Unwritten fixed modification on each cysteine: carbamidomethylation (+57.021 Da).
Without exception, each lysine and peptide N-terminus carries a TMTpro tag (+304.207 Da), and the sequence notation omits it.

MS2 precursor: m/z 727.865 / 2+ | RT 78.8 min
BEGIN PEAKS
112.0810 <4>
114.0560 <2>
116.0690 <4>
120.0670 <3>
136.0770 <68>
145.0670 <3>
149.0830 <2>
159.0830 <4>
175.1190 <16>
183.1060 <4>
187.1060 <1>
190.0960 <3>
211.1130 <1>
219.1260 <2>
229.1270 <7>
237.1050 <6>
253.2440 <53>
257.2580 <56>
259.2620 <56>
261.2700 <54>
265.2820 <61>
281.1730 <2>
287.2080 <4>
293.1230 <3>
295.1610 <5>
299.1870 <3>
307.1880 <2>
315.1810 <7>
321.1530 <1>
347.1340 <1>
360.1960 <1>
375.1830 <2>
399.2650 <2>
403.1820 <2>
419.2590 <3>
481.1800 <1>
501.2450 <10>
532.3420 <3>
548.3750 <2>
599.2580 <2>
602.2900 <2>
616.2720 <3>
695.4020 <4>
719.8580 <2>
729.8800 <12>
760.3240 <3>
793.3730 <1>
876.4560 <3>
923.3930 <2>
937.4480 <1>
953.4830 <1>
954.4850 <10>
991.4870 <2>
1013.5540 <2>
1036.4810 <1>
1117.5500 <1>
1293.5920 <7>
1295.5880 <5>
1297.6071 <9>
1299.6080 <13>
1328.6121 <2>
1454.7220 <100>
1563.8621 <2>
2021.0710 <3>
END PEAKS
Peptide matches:
  NLYSGDYYR	very high
Theoretical neutral mass: 1453.7162 Da; Bond coverage: 7 of 8; Measured neutral mass: 1453.715 Da; Residues the ladder does not order: S4-G5
Fragment ions: 136.08 [immonium Y], 175.12 [y1], 321.15 [y2-NH3], 419.26 [b1], 501.25 [y3], 532.34 [b2], 616.27 [y4], 695.40 [b3], 760.32 [y6], 923.39 [y7], 954.49 [b6], 1036.48 [y8], 1117.55 [b7], 1454.72 [precursor]

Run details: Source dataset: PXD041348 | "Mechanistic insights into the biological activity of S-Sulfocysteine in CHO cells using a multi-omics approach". The biological material was derived from Cricetulus griseus. Sample details: run type: fraction series; strain: CHO-K1 GS; material: cells; extract: tryptic peptides, high pH reversed-phase fraction; fraction: fraction 2. Digestion: trypsin. Acquisition instrument: timsTOF Pro.